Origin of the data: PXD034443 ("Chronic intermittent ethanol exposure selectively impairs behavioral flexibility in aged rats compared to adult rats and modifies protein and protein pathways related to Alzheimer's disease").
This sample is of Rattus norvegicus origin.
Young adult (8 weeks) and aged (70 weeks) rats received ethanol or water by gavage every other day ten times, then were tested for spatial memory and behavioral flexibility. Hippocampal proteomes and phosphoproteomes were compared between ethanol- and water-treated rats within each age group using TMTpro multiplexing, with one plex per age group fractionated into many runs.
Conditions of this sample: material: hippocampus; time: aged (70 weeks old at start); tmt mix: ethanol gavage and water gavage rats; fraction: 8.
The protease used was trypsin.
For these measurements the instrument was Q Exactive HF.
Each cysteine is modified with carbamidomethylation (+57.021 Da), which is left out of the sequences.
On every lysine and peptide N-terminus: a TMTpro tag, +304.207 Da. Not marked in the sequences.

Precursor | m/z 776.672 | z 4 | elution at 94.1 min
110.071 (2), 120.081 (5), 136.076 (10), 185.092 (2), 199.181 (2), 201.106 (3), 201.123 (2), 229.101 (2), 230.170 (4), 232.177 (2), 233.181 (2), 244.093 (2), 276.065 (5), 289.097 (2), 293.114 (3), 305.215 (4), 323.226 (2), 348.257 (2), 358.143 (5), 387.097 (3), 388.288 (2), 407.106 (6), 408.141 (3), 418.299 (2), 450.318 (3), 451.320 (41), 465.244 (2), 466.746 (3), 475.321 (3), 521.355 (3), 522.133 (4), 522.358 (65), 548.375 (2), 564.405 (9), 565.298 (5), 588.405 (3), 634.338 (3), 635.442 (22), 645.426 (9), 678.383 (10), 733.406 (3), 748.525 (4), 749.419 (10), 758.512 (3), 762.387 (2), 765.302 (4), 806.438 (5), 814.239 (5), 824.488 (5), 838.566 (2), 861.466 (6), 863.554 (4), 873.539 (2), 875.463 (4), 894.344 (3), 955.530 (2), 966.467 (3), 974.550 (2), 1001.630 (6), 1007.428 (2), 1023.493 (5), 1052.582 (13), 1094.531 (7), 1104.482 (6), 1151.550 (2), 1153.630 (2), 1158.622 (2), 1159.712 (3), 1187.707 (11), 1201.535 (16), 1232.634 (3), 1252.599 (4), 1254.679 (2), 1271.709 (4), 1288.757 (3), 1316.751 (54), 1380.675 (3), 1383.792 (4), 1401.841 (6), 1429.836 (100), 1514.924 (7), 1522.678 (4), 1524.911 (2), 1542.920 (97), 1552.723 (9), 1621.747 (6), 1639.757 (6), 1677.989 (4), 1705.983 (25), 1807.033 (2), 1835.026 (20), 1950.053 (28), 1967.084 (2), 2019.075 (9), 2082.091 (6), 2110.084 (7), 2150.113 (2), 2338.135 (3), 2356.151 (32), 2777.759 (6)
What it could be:
1. TKYWELIYEDCMDLIAK, 0.99
Modifications: only the fixed ones
Share of listed intensity explained: 68%
Bond coverage: 15 of 16
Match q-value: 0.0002
Precursor neutral mass: 3102.659 Da
Residues whose order the peaks leave open: T1-K2
Interpreted peaks: immonium Y (136.076) | internal DC (276.065) | internal YE (293.114) | tag ion (305.215) | internal DCM (407.106) | internal YED (408.141) | y1 (451.320) | internal DCMD (522.133) | y2 (522.358) | y3 (635.442) | y4 (748.525) | b2 (838.566) | y5 (863.554) | b3 (1001.630) | a4 (1159.712) | b4 (1187.707) | a5 (1288.757) | b5 (1316.751) | y9-H2O (1380.675) | a6 (1401.841) | b6 (1429.836) | a7 (1514.924) | b7-H2O (1524.911) | b7 (1542.920) | a8 (1677.989) | b8 (1705.983) | a9 (1807.033) | b9 (1835.026) | b10 (1950.053) | a11 (2082.091) | b11 (2110.084) | b13-H2O (2338.135) | b13 (2356.151)
Probable second peptide in the scan: EMLAGCGAGTCQVIVTTPMEMLK (4+, m/z 777.15): y2 (564.405) | b2 (565.298) | b3 (678.383) | b4 (749.419) | b5 (806.438) | y4 (824.488) | y5 (955.530) | b6 (966.467) | b7 (1023.493) | y6 (1052.582) | b8 (1094.531) | b9 (1151.550) | y7 (1153.630) | b10 (1252.599) | y8 (1254.679) | b13 (1639.757)